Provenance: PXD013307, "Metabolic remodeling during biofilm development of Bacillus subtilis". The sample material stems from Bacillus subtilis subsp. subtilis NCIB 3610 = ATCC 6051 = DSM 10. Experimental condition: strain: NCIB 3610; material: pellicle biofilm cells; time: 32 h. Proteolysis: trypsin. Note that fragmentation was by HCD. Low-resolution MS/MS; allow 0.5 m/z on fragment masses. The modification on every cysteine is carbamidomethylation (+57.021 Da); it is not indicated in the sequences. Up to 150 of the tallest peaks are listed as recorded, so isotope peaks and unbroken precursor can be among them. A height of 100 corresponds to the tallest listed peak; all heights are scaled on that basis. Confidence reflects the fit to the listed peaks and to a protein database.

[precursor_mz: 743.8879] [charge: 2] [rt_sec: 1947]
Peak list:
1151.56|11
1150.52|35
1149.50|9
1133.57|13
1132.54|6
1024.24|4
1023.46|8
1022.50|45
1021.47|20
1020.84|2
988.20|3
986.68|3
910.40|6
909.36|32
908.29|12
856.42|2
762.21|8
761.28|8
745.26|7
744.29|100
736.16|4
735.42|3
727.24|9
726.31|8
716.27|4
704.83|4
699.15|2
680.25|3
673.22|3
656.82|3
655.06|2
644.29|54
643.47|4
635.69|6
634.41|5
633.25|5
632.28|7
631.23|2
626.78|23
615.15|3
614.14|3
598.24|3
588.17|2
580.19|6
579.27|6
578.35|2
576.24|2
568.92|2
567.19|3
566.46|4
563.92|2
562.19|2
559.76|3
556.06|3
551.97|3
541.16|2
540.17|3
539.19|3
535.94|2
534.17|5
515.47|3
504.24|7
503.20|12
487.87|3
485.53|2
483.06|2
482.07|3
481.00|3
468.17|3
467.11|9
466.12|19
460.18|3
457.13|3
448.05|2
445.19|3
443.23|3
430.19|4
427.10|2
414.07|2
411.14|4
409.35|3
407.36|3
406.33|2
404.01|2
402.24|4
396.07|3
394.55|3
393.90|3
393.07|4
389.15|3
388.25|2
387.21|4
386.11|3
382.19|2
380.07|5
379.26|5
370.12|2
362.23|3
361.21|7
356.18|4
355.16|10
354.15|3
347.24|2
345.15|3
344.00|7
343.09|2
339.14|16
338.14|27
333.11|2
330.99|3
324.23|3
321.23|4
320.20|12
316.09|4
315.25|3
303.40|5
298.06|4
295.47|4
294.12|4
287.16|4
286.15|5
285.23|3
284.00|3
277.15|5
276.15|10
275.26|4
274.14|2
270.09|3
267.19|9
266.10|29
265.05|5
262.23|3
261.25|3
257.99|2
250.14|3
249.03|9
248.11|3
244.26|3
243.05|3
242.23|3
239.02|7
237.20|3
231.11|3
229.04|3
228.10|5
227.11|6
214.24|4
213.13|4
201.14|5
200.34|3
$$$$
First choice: TVHQLFEETVQR
How sure: 0.99
Modifications: none | Calculated mass: 1485.7576 Da | Precursor mass error: +2.5 ppm | Cleavages seen: 8 of 11 | From protein: Surfactin synthase subunit 2 (srfAB, Q04747) | Location: 2542-2553 | Organism: Bacillus subtilis
Fragment matches: 201.14 is b2 | 338.14 is b3 | 402.24 is y3 | 448.05 is b4-18 | 466.12 is b4 | 503.20 is y4 | 562.19 is b5-17 | 579.27 is b5 | 632.28 is y5 | 644.29 is y10(2+) | 726.31 is b6 | 761.28 is y6 | 908.29 is y7 | 1021.47 is y8 | 1149.50 is y9